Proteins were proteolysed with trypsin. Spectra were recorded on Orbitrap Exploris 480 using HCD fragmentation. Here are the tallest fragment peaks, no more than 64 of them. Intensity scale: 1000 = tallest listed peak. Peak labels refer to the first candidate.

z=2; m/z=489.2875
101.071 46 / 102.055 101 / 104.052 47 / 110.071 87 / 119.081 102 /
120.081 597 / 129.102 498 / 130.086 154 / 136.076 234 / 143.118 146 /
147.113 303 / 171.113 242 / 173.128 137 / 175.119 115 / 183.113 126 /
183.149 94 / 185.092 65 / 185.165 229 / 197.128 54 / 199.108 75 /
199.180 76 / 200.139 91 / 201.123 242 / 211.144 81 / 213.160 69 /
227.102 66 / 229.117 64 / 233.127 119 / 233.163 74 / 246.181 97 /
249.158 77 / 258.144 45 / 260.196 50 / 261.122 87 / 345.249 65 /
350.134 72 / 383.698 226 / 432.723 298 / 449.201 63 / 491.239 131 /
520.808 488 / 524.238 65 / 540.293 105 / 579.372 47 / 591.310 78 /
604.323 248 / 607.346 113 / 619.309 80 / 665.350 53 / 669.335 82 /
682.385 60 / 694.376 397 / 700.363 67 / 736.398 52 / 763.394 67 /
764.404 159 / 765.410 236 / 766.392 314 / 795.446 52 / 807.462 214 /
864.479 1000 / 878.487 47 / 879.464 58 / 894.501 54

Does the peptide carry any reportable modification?
No modifications to list.

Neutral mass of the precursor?
The neutral mass is 976.560 Da, from (m/z − 1.00728) × 2.

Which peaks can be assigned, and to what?
120.08: imm(F), 129.10: y1-18, 130.09: y1-17, 143.12: a2, 147.11: y1, 171.11: b2, 246.18: y2, 258.14: int(GLS), 345.25: y3, 350.13: int(SFD), 449.20: int(SFDV), 607.35: y5, 694.38: y6, 807.46: y7, 864.48: y8

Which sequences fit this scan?
  IGLSFDVVK [99%]

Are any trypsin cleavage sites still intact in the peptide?
Missed sites: 0.

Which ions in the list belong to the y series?
y1, y2, y3, y5, y6, y7 and y8.

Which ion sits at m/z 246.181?
At m/z 246.181: y2, corresponding to the last 2 residues (VK), charge 1+.